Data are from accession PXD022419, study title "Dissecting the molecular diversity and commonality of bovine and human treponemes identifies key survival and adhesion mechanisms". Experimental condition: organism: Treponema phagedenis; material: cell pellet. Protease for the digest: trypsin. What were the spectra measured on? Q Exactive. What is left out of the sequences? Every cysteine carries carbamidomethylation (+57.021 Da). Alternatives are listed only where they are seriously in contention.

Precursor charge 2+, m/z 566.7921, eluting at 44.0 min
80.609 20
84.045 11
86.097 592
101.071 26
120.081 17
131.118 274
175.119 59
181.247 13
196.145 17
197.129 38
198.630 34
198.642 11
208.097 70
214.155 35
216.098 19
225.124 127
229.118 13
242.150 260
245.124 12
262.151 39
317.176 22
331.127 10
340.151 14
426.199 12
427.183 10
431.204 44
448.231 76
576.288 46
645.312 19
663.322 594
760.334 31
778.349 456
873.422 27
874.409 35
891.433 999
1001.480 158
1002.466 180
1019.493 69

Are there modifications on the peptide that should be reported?
No modification to report.

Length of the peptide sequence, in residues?
It contains 9 residues.

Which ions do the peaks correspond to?
Q-NH3 immonium (84.045), L/I immonium (86.097), Q immonium (101.071), y1 (175.119), a2 (214.155), internal-SQ (216.098), b2-NH3 (225.124), internal-LD (229.118), b2 (242.150), y2-NH3 (245.124), y2 (262.151), internal-DSQ (331.127), y3-NH3 (431.204), y3 (448.231), y4 (576.288), y5-H2O (645.312), y5 (663.322), y6-H2O (760.334), y6 (778.349), y7-H2O (873.422), y7-NH3 (874.409), y7 (891.433), y8-H2O (1001.480), y8-NH3 (1002.466), y8 (1019.493)

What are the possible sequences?
LQLDSQWSR
Estimated probability: 0.99
Not ruled out: n/a